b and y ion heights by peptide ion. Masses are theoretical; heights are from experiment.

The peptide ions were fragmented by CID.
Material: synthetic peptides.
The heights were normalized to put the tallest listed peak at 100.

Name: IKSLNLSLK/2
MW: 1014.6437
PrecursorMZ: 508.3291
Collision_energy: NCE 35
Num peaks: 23
147.113 8 y1
230.660 2 y4++
242.186 11 b2
260.197 14 y2
278.676 1 b5++
287.682 1 y5++
329.218 4 b3
344.224 2 y6++
347.229 54 y3
378.734 5 b7++
387.740 3 y7++
435.276 4 b8++
442.302 27 b4
451.787 100 y8++
460.313 27 y4
556.345 14 b5
574.356 12 y5
669.429 27 b6
687.440 4 y6
756.461 23 b7
774.472 4 y7
869.545 33 b8
902.567 38 y8

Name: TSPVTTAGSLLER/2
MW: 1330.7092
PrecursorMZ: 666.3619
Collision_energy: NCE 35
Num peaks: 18
304.162 2 y2
385.208 2 b4
417.246 3 y3
486.256 1 b5
530.330 2 y4
572.322 100 y11++
587.304 2 b6
617.362 4 y5
658.341 4 b7
674.383 18 y6
715.362 1 b8
745.420 8 y7
846.468 7 y8
915.478 1 b10
947.516 9 y9
1028.562 1 b11
1143.637 3 y11
1157.605 1 b12

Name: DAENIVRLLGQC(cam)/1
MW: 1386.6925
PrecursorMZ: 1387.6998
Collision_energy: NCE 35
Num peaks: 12
543.241 2 b5
746.398 2 y6
798.410 5 b7
845.466 1 y7
911.495 2 b8
958.550 3 y8
1024.579 2 b9
1072.593 30 y9
1081.600 3 b10
1201.636 3 y10
1209.659 21 b11
1272.673 100 y11